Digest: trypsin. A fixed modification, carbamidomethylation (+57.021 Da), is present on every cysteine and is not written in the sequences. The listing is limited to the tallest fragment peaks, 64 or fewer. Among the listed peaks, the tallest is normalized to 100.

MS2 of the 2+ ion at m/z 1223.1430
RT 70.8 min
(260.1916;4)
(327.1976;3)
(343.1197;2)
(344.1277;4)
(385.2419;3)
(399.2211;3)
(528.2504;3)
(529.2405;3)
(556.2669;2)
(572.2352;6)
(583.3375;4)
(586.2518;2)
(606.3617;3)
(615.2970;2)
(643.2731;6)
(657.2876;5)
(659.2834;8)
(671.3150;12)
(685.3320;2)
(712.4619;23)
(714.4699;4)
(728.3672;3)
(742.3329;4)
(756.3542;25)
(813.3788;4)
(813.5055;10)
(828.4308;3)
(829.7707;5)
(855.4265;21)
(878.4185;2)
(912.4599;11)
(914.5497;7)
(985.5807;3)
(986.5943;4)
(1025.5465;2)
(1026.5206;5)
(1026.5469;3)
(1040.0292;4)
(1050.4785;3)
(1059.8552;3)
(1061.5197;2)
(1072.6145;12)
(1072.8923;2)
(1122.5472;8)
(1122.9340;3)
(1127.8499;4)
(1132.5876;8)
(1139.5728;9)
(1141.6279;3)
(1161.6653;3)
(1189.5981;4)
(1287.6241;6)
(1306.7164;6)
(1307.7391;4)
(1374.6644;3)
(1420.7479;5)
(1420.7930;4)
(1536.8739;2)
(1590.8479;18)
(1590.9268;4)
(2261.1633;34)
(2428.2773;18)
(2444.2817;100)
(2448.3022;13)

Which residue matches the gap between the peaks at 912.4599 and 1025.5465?
Between the peaks lies a gap of 113.0866, matching leucine or isoleucine (L/I), for which the residue mass is 113.0841.

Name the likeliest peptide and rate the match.
ALPDMEVVGLNFSSATTPELLLK
Assignment confidence: high
Not ruled out: n/a

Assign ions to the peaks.
internal-PDM (344.1277), b5 (528.2504), internal-PDMEV (572.2352), b6 (657.2876), y6 (712.4619), b7 (756.3542), y7 (813.5055), b8 (855.4265), b9 (912.4599), y8 (914.5497), y9 (985.5807), b10 (1025.5465), y10 (1072.6145), b11-NH3 (1122.5472), b11 (1139.5728), y11-H2O (1141.6279), y12 (1306.7164), y13 (1420.7479), y15 (1590.8479), y21 (2261.1633)